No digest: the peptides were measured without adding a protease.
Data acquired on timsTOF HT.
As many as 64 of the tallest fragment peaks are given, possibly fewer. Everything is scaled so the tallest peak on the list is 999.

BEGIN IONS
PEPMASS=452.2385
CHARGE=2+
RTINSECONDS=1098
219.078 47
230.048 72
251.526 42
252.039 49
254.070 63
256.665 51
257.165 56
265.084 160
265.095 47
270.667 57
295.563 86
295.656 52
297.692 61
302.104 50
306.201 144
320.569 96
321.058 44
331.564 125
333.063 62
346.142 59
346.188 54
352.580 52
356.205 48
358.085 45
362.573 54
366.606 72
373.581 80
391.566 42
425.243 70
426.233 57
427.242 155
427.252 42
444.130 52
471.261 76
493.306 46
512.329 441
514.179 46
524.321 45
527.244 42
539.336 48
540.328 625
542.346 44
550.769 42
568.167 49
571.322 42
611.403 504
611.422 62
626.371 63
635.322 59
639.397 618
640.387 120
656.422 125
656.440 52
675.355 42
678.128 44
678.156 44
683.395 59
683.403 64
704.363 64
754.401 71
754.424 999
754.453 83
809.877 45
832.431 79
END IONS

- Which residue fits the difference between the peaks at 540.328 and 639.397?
  Measured gap 99.069 versus residue mass 99.068: a match to valine (V).

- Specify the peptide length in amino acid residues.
  Length: 9 residues.

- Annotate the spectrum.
  265.084 y2; 270.667 b6++; 346.142 y3-H2O; 356.205 b4; 427.242 b5; 512.329 a6; 540.328 b6; 611.403 a7; 639.397 b7; 754.424 b8; 832.431 y8

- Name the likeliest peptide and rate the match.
  AGARAIVDM
Estimated confidence: 99%

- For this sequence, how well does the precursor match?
  theoretical_mz=452.2395; error=-2.1 ppm.

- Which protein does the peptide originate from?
  Prostaglandin reductase-3 (Ptgr3, Q8BGC4), residues 7 to 15.